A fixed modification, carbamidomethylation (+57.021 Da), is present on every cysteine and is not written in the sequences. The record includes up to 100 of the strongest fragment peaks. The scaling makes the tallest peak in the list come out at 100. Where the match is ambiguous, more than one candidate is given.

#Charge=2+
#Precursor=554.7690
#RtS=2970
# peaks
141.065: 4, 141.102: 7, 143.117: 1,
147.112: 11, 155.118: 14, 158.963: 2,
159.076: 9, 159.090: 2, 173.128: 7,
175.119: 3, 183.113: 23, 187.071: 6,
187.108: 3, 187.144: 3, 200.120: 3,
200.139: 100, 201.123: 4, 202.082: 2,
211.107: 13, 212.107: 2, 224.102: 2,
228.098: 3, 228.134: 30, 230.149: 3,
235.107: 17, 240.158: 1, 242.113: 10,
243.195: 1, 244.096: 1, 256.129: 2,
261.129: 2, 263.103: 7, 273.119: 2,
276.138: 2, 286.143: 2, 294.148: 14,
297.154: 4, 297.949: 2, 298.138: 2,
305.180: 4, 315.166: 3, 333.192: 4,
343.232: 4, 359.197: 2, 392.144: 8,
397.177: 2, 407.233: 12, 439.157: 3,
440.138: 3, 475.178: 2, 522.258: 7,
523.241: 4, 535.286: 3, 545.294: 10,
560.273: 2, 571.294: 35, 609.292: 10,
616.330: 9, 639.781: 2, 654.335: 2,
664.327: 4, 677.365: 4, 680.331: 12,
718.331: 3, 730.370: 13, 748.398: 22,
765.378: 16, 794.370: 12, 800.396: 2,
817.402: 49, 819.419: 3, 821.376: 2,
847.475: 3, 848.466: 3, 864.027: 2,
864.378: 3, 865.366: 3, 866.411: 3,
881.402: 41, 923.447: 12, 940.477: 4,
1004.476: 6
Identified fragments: a2 at 200.14, y8-CH4SO at 817.40, y8 at 881.40, b2 at 228.13, internal-LS-H2O at 183.11, y2 at 294.15, y7-CH4SO at 730.37, b2-NH3 at 211.11, y3 at 407.23, y7 at 794.37, y6 at 680.33, y1 at 147.11, y5-CH4SO at 545.29, y5 at 609.29, internal-AS at 159.08, y6-CH4SO at 616.33, y4 at 522.26, internal-LS-CO at 173.13, b3-H2O at 297.15, internal-AS-H2O at 141.07, y3-CH4SO at 343.23, internal-LS at 201.12, y2-CH4SO at 230.15, b3 at 315.17, y8-NH3 at 864.38, y2-H2O at 276.14, internal-SN at 202.08, b3-NH3 at 298.14, internal-SNA at 273.12, internal-LM[Oxidation] at 261.13
Suggested sequence: NLSNASDLM[Oxidation]K
Chance of being right: 0.99
Alternatives: n/a
PTMs: oxidation on M9
Chemical formula: C44H77N13O18S
Precursor error: +0.4 ppm
Intensity explained: 61%
Bonds covered: 8 of 9
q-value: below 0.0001

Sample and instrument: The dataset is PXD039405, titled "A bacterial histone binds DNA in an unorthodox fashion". Sample conditions: organism: Bdellovibrio bacteriovorus; material: cells; extract: whole cell extract; method: Q Exactive, HCD, 120 min gradient. Digestion protease: trypsin. Frag. method: HCD.